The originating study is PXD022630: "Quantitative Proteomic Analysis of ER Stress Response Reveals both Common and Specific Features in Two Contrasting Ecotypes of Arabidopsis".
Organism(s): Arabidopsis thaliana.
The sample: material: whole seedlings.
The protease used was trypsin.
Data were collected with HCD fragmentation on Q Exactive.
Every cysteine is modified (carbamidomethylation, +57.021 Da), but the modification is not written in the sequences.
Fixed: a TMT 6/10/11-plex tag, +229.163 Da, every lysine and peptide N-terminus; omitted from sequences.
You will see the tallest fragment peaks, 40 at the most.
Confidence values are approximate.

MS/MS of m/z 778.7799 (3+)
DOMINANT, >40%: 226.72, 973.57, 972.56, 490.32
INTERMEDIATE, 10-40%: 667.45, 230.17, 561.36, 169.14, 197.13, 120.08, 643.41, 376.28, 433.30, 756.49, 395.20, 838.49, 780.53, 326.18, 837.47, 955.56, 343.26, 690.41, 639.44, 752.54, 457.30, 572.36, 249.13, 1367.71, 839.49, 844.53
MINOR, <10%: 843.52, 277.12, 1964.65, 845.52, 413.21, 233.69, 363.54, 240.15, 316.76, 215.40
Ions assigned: 120.08 -> immonium F, 230.17 -> whole tag, 326.18 -> internal EPV, 343.26 -> b1+, 376.28 -> y1+, 413.21 -> internal SEPV, 433.30 -> y2+, 490.32 -> y3+, 561.36 -> y4+, 572.36 -> b3+, 643.41 -> b4+, 690.41 -> y5+, 756.49 -> b5+, 837.47 -> y6+, 843.52 -> b6+, 844.53 -> b6+ isotope, 845.52 -> b6+ 2nd isotope, 972.56 -> b7+
Peptide matches:
1. LTQALSEPVESLFEAGGK: 99%
Modified residues: only the fixed ones
Monoisotopic mass: 2333.2884 Da
Intensity explained: 46%
Bonds covered: 12 of 17
Order not fixed by the main ion series: T2-Q3, P8-L12